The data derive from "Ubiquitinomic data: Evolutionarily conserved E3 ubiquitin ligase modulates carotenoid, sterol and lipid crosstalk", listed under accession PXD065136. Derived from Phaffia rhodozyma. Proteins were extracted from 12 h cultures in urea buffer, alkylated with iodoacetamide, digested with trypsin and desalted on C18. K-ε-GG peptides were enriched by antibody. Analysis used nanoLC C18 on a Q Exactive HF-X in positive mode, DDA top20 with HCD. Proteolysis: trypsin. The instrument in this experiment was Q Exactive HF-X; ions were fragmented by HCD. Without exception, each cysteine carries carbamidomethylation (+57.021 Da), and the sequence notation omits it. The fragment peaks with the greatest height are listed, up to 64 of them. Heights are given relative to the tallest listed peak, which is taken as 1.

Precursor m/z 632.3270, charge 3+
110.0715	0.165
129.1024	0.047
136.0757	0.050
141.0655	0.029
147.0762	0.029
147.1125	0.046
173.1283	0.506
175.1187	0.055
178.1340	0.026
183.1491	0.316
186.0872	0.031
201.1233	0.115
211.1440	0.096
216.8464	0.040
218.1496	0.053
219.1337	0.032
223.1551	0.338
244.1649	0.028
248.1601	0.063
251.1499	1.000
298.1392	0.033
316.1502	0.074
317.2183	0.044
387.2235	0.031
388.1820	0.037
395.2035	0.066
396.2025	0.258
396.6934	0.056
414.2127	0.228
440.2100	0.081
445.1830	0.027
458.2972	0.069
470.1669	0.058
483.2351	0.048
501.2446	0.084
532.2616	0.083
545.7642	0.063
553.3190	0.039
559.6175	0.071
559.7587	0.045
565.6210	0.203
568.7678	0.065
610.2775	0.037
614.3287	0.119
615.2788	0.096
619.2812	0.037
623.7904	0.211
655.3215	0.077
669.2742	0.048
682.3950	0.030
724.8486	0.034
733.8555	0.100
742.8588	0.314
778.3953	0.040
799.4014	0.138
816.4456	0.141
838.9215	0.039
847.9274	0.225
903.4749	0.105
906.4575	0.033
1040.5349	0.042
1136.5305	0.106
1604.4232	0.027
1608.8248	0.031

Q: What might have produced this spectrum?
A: SIPIGSYHHSPSSSPLTK
Posterior probability: 99%

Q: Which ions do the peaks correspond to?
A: y1 (147.11), y2 (248.16), y4 (458.30), y8 (816.45), y9 (903.47), y10 (1040.53), y14++ (742.86), y15++ (799.40), y16++ (847.93), y16+++ (565.62), b2 (201.12), y1-H2O (129.10), y14-H2O++ (733.86), y16-H2O++ (838.92), a2 (173.13), internal GSYH (445.18), internal PIGSYH (655.32), Imm-H (110.07), Imm-Y (136.08)